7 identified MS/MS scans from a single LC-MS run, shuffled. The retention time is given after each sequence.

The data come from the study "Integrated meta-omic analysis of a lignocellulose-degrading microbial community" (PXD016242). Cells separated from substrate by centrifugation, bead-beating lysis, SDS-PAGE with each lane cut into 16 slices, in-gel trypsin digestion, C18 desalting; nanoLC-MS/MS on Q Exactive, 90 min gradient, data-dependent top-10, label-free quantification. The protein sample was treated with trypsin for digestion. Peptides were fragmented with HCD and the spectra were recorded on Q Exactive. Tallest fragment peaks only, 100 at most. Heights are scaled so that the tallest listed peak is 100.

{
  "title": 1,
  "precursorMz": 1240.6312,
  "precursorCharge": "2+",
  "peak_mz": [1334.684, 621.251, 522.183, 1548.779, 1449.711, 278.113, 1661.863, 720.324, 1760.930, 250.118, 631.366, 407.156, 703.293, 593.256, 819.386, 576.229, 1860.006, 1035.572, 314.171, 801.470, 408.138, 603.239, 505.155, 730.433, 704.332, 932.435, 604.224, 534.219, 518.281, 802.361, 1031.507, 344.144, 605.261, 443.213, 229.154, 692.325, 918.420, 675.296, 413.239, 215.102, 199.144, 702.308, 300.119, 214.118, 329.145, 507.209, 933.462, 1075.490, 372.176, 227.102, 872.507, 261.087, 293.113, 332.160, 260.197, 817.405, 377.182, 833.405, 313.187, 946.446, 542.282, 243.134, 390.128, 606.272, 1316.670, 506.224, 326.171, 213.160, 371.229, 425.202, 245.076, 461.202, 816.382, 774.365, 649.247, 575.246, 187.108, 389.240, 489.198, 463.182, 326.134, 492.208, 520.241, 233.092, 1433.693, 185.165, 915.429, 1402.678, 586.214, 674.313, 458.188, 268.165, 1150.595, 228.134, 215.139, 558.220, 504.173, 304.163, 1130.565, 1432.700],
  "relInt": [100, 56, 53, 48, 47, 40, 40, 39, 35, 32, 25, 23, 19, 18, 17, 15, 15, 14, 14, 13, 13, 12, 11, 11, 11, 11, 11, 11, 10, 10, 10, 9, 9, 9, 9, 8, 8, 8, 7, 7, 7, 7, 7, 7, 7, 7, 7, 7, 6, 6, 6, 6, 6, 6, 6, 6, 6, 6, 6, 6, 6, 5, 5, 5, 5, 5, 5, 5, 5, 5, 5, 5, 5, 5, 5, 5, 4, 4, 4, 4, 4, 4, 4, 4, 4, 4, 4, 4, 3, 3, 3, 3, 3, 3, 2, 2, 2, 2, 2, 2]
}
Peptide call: NYQ[Deamidated]DVVVIVDPSDYAAVLEELK (prob. 0.99)
What each peak is: 1334.684 y_12, 621.251 b_5, 522.183 b_4, 1548.779 y_14, 1449.711 y_13, 278.113 b_2, 1661.863 y_15, 720.324 b_6, 1760.930 y_16, 250.118 a_2, 631.366 y_5, 407.156 b_3, 703.293 b_6-NH3, 593.256 a_5, 819.386 b_7, 1860.006 y_17, 1035.572 y_9, 314.171 int DVV, 801.470 y_7, 408.138 int YQ[Deamidated]D, 603.239 b_5-H2O, 505.155 b_4-NH3, 730.433 y_6, 604.224 b_5-NH3, 534.219 int PSDYA, 518.281 y_4, 802.361 b_7-NH3, 344.144 int Q[Deamidated]DV, 605.261 int PSDYAA, 443.213 int Q[Deamidated]DVV, 692.325 a_6, 413.239 int DVVV, 215.102 int DV, 199.144 int VV, 702.308 b_6-H2O, 300.119 int DPS, 507.209 int YQ[Deamidated]DV, 372.176 int LEE, 872.507 y_8, 261.087 b_2-NH3, 293.113 int YQ[Deamidated], 260.197 y_2, 243.134 int LE, 390.128 b_3-NH3, 1316.670 y_12-H2O, 213.160 int VI, 371.229 y_3-H2O, 245.076 int Q[Deamidated]D, 187.108 int DV-CO, 389.240 y_3, 463.182 int PSDY, 185.165 int VI-CO, 1150.595 y_10, 215.139 int LE-CO, 504.173 b_4-H2O
Retention time: 72.4 min

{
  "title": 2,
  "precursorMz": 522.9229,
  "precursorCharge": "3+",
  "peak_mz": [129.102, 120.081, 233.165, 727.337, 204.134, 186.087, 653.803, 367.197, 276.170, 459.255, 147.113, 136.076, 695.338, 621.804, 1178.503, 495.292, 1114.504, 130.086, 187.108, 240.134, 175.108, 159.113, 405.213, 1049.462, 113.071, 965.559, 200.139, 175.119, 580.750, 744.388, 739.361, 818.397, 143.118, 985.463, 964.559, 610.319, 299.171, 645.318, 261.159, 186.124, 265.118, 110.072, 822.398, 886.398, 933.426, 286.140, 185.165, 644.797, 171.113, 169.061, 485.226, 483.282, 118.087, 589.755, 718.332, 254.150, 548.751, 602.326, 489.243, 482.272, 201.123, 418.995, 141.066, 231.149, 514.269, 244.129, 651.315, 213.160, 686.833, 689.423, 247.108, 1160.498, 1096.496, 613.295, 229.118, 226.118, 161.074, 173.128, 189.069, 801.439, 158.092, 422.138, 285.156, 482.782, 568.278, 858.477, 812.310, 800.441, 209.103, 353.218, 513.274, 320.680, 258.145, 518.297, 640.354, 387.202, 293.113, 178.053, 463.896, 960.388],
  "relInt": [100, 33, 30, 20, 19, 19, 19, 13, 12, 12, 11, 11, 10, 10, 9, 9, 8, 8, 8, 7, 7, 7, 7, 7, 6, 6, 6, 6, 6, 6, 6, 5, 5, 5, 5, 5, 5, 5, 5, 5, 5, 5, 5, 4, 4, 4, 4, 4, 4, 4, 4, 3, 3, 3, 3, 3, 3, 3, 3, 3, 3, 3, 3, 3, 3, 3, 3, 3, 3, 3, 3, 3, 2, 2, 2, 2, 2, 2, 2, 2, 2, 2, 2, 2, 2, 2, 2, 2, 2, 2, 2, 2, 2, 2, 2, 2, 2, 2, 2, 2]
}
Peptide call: IFKEYM[Oxidation]EN[Deamidated]KYGK (prob. 0.99)
What each peak is: 129.102 y_1-H2O, 120.081 immonium F, 233.165 a_2, 727.337 y_11(2+), 204.134 y_2, 653.803 y_10(2+), 367.197 y_3, 147.113 y_1, 136.076 immonium Y, 695.338 y_11-CH4SO(2+), 621.804 y_10-CH4SO(2+), 1178.503 y_9, 495.292 y_4, 1114.504 y_9-CH4SO, 130.086 y_1-NH3, 187.108 y_2-NH3, 405.213 int FKE, 1049.462 y_8, 580.750 y_9-H2O(2+), 739.361 y_6, 985.463 y_8-CH4SO, 610.319 y_5, 261.159 b_2, 186.124 b_3-H2O(2+), 822.398 y_7-CH4SO, 886.398 y_7, 644.797 y_10-H2O(2+), 485.226 y_11(3+), 589.755 y_9(2+), 718.332 y_11-H2O(2+), 1160.498 y_9-H2O, 568.278 int FKEY, 518.297 b_4, 387.202 int FKE-H2O
Retention time: 15.8 min

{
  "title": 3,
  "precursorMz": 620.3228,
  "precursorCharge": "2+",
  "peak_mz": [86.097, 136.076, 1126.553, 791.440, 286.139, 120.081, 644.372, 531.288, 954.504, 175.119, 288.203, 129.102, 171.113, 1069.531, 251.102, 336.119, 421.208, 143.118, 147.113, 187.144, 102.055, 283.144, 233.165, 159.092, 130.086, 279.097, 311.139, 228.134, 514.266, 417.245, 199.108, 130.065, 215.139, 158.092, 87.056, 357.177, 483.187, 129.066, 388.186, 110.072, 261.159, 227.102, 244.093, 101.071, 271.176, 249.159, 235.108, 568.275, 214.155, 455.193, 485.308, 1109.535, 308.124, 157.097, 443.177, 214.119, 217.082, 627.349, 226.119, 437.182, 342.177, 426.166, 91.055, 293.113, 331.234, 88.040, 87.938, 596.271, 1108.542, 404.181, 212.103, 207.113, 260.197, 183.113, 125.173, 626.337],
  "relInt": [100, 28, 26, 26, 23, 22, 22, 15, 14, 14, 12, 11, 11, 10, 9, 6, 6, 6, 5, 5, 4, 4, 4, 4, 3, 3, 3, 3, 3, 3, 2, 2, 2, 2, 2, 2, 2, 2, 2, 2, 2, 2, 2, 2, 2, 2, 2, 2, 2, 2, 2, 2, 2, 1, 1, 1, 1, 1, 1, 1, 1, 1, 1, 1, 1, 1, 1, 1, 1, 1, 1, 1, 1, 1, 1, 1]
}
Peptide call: IGDYFINQ[Deamidated]LR (prob. 0.98)
What each peak is: 86.097 immonium L/I, 136.076 immonium Y, 1126.553 y_9, 791.440 y_6, 286.139 b_3, 120.081 immonium F, 644.372 y_5, 531.288 y_4, 954.504 y_7, 175.119 y_1, 288.203 y_2, 171.113 b_2, 1069.531 y_8, 251.102 int DY-CO, 336.119 int GDY, 143.118 a_2, 283.144 int YF-CO, 233.165 int FI-CO, 279.097 int DY, 311.139 int YF, 228.134 int IN, 514.266 y_4-NH3, 417.245 y_3, 158.092 y_1-NH3, 87.056 immonium N, 357.177 int INQ[Deamidated], 483.187 int GDYF, 261.159 int FI, 244.093 int NQ[Deamidated], 271.176 y_2-NH3, 568.275 a_5, 1109.535 y_9-NH3, 627.349 y_5-NH3, 426.166 int DYF, 88.040 immonium D, 596.271 b_5, 1108.542 y_9-H2O
Retention time: 43.1 min

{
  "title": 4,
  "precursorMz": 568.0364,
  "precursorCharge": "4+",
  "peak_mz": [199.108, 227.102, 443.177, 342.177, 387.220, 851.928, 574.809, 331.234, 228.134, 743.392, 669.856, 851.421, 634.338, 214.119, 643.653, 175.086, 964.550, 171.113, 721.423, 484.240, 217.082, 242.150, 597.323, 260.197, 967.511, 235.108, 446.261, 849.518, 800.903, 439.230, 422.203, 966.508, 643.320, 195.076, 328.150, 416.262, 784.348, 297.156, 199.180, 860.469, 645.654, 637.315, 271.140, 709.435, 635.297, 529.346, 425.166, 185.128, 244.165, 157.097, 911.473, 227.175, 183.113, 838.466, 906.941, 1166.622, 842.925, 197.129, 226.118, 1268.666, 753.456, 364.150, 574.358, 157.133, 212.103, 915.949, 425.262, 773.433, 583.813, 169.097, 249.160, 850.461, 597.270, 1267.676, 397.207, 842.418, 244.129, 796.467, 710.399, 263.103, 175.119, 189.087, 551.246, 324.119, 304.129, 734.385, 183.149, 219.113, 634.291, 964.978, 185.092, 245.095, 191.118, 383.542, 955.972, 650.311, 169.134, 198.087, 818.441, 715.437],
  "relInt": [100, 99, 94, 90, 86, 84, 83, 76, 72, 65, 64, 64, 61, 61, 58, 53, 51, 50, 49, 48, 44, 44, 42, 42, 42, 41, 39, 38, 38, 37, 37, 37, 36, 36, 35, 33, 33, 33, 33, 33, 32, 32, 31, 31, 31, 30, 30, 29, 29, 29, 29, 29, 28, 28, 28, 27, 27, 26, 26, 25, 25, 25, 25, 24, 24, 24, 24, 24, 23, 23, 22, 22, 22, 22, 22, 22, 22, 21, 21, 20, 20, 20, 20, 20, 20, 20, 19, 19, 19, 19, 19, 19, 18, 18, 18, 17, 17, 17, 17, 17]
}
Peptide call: AGVNPETDFATW[Oxidation]DKFKDALK (prob. 0.90)
What each peak is: 443.177 int PETD, 342.177 b_4, 851.928 y_14(2+) M+1, 574.809 y_9-H2O(2+), 331.234 y_3, 228.134 b_3, 743.392 y_12(2+), 669.856 y_11(2+), 851.421 y_14(2+), 634.338 y_10(2+), 643.653 y_16(3+) M+1, 964.550 y_8, 721.423 y_6, 260.197 y_2, 446.261 y_4, 849.518 y_7, 800.903 y_13(2+), 439.230 b_5, 422.203 b_5-NH3, 643.320 y_16(3+), 328.150 int PET, 416.262 y_7-H2O(2+), 784.348 b_8, 271.140 int GVN, 906.941 y_15-H2O(2+), 1166.622 y_9, 842.925 y_14-H2O(2+) M+1, 364.150 int TDF, 574.358 y_5, 915.949 y_15(2+), 425.262 y_7(2+), 583.813 y_9(2+), 1267.676 y_10, 842.418 y_14-H2O(2+), 551.246 b_6-NH3, 734.385 y_12-H2O(2+)
Retention time: 40.2 min

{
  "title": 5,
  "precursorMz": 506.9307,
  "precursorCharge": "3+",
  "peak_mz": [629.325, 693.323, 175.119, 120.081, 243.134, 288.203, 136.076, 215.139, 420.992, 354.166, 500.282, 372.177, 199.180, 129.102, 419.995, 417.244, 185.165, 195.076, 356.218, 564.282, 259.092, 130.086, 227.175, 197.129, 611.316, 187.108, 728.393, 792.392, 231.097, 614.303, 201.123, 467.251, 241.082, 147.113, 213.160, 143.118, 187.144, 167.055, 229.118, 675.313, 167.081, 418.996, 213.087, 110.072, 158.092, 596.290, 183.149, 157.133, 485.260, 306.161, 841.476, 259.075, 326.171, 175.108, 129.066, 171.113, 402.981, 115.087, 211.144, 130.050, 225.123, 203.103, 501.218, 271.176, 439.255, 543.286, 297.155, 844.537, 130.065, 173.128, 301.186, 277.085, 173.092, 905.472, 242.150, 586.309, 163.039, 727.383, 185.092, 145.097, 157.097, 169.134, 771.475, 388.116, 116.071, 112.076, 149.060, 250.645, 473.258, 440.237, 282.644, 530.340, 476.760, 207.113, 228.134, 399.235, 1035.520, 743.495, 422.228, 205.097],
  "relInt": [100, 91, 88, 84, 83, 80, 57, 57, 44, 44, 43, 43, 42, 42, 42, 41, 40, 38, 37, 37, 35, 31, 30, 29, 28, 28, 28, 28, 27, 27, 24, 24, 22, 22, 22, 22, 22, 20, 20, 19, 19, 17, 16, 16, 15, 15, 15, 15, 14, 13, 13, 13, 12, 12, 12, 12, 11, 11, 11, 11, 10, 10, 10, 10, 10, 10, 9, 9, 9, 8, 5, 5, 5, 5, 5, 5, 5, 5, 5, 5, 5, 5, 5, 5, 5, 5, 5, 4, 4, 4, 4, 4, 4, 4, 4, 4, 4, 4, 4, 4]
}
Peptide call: EELLELVEM[Oxidation]EIR (prob. 0.99)
What each peak is: 629.325 y_5-CH4SO, 693.323 y_5, 175.119 y_1, 288.203 y_2, 354.166 b_3-H2O, 500.282 y_4-CH4SO, 372.177 b_3, 417.244 y_3, 356.218 int ELL, 564.282 y_4, 259.092 b_2, 728.393 y_6-CH4SO, 792.392 y_6, 231.097 a_2, 614.303 b_5, 467.251 b_4-H2O, 241.082 b_2-H2O, 675.313 y_5-H2O, 158.092 y_1-NH3, 596.290 b_5-H2O, 485.260 b_4, 841.476 y_7-CH4SO, 271.176 y_2-NH3, 905.472 y_7, 586.309 a_5, 727.383 b_6, 250.645 y_4-CH4SO(2+), 282.644 y_4(2+), 399.235 y_3-H2O
Retention time: 61.8 min

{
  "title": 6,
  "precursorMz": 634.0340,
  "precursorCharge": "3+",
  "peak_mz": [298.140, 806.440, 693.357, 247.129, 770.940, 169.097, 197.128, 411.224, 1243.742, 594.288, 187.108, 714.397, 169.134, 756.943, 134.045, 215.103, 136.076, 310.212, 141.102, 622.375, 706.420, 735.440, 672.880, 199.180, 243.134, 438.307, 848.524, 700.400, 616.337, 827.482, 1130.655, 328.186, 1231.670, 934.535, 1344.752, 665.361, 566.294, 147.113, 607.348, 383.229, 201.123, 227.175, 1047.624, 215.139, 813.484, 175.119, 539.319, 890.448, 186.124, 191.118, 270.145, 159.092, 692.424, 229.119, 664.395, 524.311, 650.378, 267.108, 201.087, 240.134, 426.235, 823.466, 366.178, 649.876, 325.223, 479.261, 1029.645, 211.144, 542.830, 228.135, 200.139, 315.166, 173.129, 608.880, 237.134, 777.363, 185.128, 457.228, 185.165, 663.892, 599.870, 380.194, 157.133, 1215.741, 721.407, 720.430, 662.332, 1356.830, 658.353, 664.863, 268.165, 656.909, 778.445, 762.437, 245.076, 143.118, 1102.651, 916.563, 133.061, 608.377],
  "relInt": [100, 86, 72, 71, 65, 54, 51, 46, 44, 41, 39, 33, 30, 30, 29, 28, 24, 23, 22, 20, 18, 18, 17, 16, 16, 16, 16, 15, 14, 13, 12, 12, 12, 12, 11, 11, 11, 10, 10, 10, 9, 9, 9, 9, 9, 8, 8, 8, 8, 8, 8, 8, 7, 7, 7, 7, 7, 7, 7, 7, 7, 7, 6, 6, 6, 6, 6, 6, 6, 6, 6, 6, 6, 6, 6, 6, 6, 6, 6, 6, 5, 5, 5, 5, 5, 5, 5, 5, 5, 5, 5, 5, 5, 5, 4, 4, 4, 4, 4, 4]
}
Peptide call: DVIEHVIKPVIPAELLD (prob. 0.99)
What each peak is: 298.140 int PAE, 806.440 b_7, 693.357 b_6, 247.129 y_2, 770.940 b_14(2+), 411.224 int IPAE, 1243.742 b_11, 594.288 b_5, 187.108 a_2, 134.045 y_1, 215.103 b_2, 310.212 int PVI, 622.375 b_11(2+), 706.420 b_13(2+), 438.307 int VIKP, 827.482 b_15(2+), 1130.655 b_10, 328.186 b_3, 934.535 b_8, 665.361 a_6, 566.294 a_5, 607.348 int PVIPAE, 539.319 y_10-NH3(2+), 229.119 y_2-H2O, 524.311 int PAELL, 366.178 int EHV, 325.223 int KPV, 479.261 int VIEH, 457.228 b_4, 380.194 int IEH, 1215.741 a_11, 778.445 y_14-NH3(2+)
Retention time: 55.8 min

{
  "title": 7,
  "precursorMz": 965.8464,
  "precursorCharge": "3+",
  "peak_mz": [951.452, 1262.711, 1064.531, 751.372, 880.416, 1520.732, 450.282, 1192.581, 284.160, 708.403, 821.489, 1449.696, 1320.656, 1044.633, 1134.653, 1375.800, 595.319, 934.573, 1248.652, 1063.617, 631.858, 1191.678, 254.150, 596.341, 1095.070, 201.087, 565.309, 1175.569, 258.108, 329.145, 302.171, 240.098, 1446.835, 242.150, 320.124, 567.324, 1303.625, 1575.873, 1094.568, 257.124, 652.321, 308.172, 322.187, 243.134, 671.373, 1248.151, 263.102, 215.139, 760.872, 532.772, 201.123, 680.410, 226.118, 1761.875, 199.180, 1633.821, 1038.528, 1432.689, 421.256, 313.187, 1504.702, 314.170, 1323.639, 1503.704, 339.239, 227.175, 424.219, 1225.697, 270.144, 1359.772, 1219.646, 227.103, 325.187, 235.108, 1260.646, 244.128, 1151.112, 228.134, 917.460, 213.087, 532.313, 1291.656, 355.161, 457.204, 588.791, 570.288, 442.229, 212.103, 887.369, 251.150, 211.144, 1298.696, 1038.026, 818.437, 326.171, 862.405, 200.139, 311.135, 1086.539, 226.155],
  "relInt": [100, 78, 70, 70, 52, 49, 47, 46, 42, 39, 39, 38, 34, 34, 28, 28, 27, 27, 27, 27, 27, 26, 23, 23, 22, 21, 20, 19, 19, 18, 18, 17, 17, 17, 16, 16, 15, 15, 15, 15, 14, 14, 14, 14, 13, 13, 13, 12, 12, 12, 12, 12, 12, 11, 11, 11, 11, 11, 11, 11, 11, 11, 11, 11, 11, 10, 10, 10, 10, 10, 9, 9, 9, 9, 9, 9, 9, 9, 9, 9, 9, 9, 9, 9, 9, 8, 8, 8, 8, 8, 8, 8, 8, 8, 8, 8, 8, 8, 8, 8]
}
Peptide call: STLVGHLLLQ[Deamidated]AGAIAEQQLAEGEDKFR (prob. 0.99)
What each peak is: 951.452 y_8, 1262.711 b_13, 1064.531 y_9, 751.372 y_6, 880.416 y_7, 1520.732 y_13, 450.282 y_3, 284.160 b_3-H2O, 708.403 b_7, 821.489 b_8, 1449.696 y_12, 1320.656 y_11, 1134.653 b_11, 1375.800 b_14, 595.319 b_6, 934.573 b_9, 1248.652 y_23(2+) M+1, 1063.617 b_10, 631.858 b_13(2+), 1191.678 b_12, 596.341 b_12(2+), 1095.070 y_20(2+) M+1, 201.087 int Q[Deamidated]A, 565.309 y_4, 1175.569 y_10-NH3, 258.108 int EQ, 329.145 int AEQ, 302.171 b_3, 240.098 int EQ-H2O, 1446.835 b_15, 242.150 int QL, 567.324 a_6, 1303.625 y_11-NH3, 1575.873 b_16, 1094.568 y_20(2+), 257.124 int QQ, 652.321 y_11-NH3(2+), 308.172 int GHL, 322.187 y_2, 243.134 int LQ[Deamidated], 1248.151 y_23(2+), 215.139 int TL, 760.872 y_13(2+), 532.772 y_9(2+), 680.410 a_7, 1761.875 y_16, 199.180 int LL-CO, 1633.821 y_14, 1038.528 y_19(2+) M+1, 421.256 int GHLL, 313.187 int QLA, 1504.702 y_13-NH3 M+1, 314.170 int LQ[Deamidated]A, 1503.704 y_13-NH3, 227.175 int LL, 1219.646 y_22(2+), 244.128 int DK, 1151.112 y_21(2+), 532.313 b_10(2+), 457.204 int AEQQ, 442.229 int IAEQ, 251.150 int HL, 1038.026 y_19(2+), 862.405 y_7-H2O, 311.135 int AEQ-H2O
Retention time: 65.0 min